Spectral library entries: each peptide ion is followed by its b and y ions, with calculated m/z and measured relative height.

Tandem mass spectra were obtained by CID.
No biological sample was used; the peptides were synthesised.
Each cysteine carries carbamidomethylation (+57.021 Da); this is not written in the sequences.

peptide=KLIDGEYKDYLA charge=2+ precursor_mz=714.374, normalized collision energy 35
203.139 1 y2
242.186 3 b2
355.270 18 b3
366.202 1 y3
386.697 1 y6++
410.216 1 b7++
451.219 1 y7++
470.297 42 b4
474.263 1 b8++
481.229 1 y4
527.319 2 b5
531.777 9 b9++
537.243 1 y9++
609.324 5 y5
613.309 31 b10++
650.327 1 y11++
656.361 58 b6
669.851 100 b11++
772.388 11 y6
819.425 18 b7
901.430 2 y7
947.520 15 b8
958.452 43 y8
1062.547 13 b9
1073.479 30 y9
1186.563 18 y10
1225.610 7 b10
1299.647 10 y11
1338.694 1 b11

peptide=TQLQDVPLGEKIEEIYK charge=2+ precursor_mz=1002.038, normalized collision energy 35
310.176 2 y2
343.198 3 b3
423.260 2 y3
471.256 2 b4
526.287 1 y8++
552.303 3 y4
586.283 6 b5
605.327 1 b11++
611.340 1 y10++
659.866 3 y11++
661.869 1 b12++
681.345 4 y5
685.352 6 b6
709.401 4 y12++
726.391 1 b13++
782.404 1 b7
790.912 1 b14++
794.429 4 y6
830.943 5 y14++
847.454 1 b15++
887.485 24 y15++
895.488 2 b8
922.524 6 y7
928.986 1 b16++
951.515 1 y16++
952.510 1 b9
1051.567 2 y8
1081.552 2 b10
1108.589 11 y9
1209.647 1 b11
1221.672 3 y10
1318.725 100 y11
1322.731 3 b12
1417.794 19 y12
1451.774 4 b13
1532.821 10 y13
1580.817 4 b14
1660.879 2 y14
1693.901 5 b15
1773.963 2 y15
1856.964 1 b16

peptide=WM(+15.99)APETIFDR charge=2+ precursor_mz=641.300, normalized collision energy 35
290.146 3 y2
326.177 1 y5++
334.122 28 b2
390.698 1 y6++
405.159 23 b3
437.214 18 y3
439.224 1 y7++
474.743 3 y8++
502.212 1 b4
548.261 4 y9++
550.298 6 y4
651.346 5 y5
732.302 1 b6
780.389 2 y6
845.386 5 b7
877.441 67 y7
948.479 100 y8
992.455 1 b8
1095.514 4 y9
1107.482 3 b9

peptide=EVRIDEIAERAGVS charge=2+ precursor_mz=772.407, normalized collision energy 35
229.118 1 b2
262.140 1 y3
333.177 1 y4
345.182 1 y7++
385.219 3 b3
428.232 1 b7++
466.246 1 y9++
489.278 8 y5
498.303 1 b4
528.272 1 b9++
580.301 1 y11++
606.323 8 b10++
613.330 28 b5
618.321 5 y6
641.841 4 b11++
658.352 4 y12++
670.352 8 b12++
689.358 6 y7
707.886 100 y13++
719.886 15 b13++
742.373 9 b6
802.442 12 y8
855.457 3 b7
926.494 10 b8
931.484 33 y9
1046.511 6 y10
1055.537 7 b9
1159.595 7 y11
1211.638 1 b10
1282.675 1 b11
1315.696 1 y12
1339.696 1 b12
1438.765 1 b13

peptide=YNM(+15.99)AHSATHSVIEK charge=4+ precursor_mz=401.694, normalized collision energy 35
147.113 17 y1
195.123 1 y3++
238.138 1 y6+++
271.820 1 y7+++
276.155 3 y2
278.114 14 b2
288.174 5 y5++
295.499 1 y8+++
317.126 19 b5++
343.812 9 b9+++
360.642 5 b6++
370.196 6 y10+++
372.822 22 b10+++
389.239 33 y3
405.845 1 b11+++
407.227 3 y7++
425.149 6 b3
443.540 100 b12+++
446.685 3 b8++
486.261 26 y9++
486.554 26 b13+++
488.308 16 y4
496.186 2 b4
515.214 13 b9++
554.791 4 y10++
558.730 5 b10++
575.340 15 y5
590.309 14 y11++
608.264 6 b11++
633.245 1 b5
663.827 1 y12++
664.806 10 b12++
712.399 2 y6
720.277 1 b6
729.328 1 b13++
791.314 1 b7
813.446 1 y7
884.484 1 y8
892.362 1 b8
971.516 1 y9
1215.521 1 b11

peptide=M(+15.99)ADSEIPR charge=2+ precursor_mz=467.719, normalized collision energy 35
175.119 6 y1
219.080 30 b2
257.653 1 y4++
272.172 100 y2
301.169 1 y5++
334.107 19 b3
385.256 28 y3
394.201 1 y7++
421.139 9 b4
514.298 18 y4
550.181 14 b5
601.330 49 y5
663.265 40 b6
716.357 72 y6
760.318 2 b7
787.394 9 y7

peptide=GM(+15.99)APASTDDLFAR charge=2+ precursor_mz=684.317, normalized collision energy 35
205.064 6 b2
246.156 4 y2
276.101 20 b3
373.154 1 b4
393.224 12 y3
419.209 1 y7++
444.191 8 b5
498.243 1 y9++
506.309 6 y4
531.223 7 b6
546.770 62 y10++
582.288 77 y11++
621.336 7 y5
632.271 4 b7
655.806 2 y12++
736.362 11 y6
747.298 2 b8
837.410 18 y7
862.325 4 b9
924.442 24 y8
975.409 6 b10
995.479 7 y9
1092.532 100 y10
1122.477 7 b11
1163.569 21 y11
1193.514 5 b12

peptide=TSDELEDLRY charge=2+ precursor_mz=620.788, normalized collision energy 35
182.081 6 y1
189.087 5 b2
304.114 7 b3
338.182 31 y2
348.172 1 y5++
433.157 17 b4
451.266 38 y3
469.235 1 y7++
526.748 5 y8++
530.251 100 b9++
546.241 25 b5
566.293 47 y4
570.264 4 y9++
675.283 12 b6
695.336 82 y5
790.310 16 b7
808.420 44 y6
903.394 11 b8
937.463 14 y7
1052.490 34 y8
1059.495 27 b9
1139.521 2 y9

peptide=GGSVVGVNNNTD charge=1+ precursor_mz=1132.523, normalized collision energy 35
349.135 1 y3
400.219 2 b5
457.241 2 b6
463.178 3 y4
556.309 21 b7
577.221 43 y5
670.352 10 b8
676.290 9 y6
733.311 81 y7
784.395 12 b9
832.380 100 y8
898.438 18 b10
931.448 13 y9
999.485 44 b11
1018.480 10 y10
1075.501 5 y11